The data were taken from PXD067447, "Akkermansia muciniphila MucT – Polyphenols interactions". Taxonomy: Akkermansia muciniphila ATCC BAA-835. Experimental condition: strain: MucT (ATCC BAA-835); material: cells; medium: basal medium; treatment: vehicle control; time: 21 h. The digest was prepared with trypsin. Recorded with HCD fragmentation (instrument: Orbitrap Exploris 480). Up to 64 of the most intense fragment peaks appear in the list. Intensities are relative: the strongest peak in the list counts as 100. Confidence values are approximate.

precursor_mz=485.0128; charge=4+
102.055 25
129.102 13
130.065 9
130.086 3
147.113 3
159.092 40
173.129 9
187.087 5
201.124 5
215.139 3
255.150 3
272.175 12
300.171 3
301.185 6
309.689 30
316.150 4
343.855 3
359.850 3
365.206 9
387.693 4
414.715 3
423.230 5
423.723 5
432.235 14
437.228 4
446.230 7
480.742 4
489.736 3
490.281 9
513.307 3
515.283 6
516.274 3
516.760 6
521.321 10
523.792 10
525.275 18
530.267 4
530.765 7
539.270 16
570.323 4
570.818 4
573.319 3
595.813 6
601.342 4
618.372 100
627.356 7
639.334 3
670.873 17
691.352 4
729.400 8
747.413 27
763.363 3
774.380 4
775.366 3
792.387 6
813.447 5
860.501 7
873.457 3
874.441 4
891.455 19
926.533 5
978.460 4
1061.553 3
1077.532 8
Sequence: KFKDGDTVWIEPFRAK (very strong)
Chemical formula: C91H137N23O24 | Backbone bonds with an ion: 7 of 15 | Measured neutral mass: 1936.022 Da
Interpreted peaks: 147.113 (y1), 521.321 (y4), 618.372 (y5), 309.689 (y5^2), 747.413 (y6), 860.501 (y7), 523.792 (y8^2), 573.319 (y9^2), 792.387 (b7), 891.455 (b8), 446.230 (b8^2), 1077.532 (b9), 539.270 (b9^2), 359.850 (b9^3), 595.813 (b10^2), 129.102 (y1-H2O), 130.086 (y1-NH3), 201.124 (y2-NH3), 601.342 (y5-NH3), 729.400 (y6-H2O), 365.206 (y6-H2O^2), 515.283 (y8-NH3^2), 774.380 (b7-H2O), 775.366 (b7-NH3), 387.693 (b7-H2O^2), 437.228 (b8-H2O^2), 530.267 (b9-H2O^2), 272.175 (internal-WI-CO), 300.171 (internal-WI), 316.150 (internal-DTV), 102.055 (imm E), 159.092 (imm W)
Likely co-fragmented peptide: ISLDVLDKPATPGK/3 at m/z 485.28, with 301.185 (y3), 570.323 (y6), 813.447 (y8), 926.533 (y9)